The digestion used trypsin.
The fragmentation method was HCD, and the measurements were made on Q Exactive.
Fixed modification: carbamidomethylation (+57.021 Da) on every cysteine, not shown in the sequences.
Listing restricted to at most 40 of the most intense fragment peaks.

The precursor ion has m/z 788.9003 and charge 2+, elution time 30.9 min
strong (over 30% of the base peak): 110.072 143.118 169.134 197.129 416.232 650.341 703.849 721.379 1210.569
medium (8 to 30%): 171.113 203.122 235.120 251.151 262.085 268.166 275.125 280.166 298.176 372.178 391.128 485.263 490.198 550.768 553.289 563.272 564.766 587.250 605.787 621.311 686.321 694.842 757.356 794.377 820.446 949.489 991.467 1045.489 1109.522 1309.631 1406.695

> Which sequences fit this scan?
GLPVTCEVAPHHLF
Match confidence: 99%

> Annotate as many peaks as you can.
110.07 = Imm-H, 143.12 = a2, 169.13 = internal PV-28, 171.11 = b2, 197.13 = internal PV, 235.12 = internal PH, 251.15 = internal HL, 262.09 = internal TC, 268.17 = b3, 275.13 = internal HH, 280.17 = internal PVT-18, 298.18 = internal PVT, 372.18 = internal PHH, 391.13 = internal TCE, 416.23 = y3, 485.26 = internal PHHL, 490.20 = internal VTCE, 553.29 = y4, 587.25 = internal PVTCE, 605.79 = y10^2+, 650.34 = y5, 686.32 = internal PVTCEV, 694.84 = y12-18^2+, 703.85 = y12^2+, 721.38 = y6, 757.36 = b7, 820.45 = y7, 949.49 = y8, 1109.52 = y9, 1210.57 = y10, 1309.63 = y11, 1406.70 = y12

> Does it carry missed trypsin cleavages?
Zero missed sites.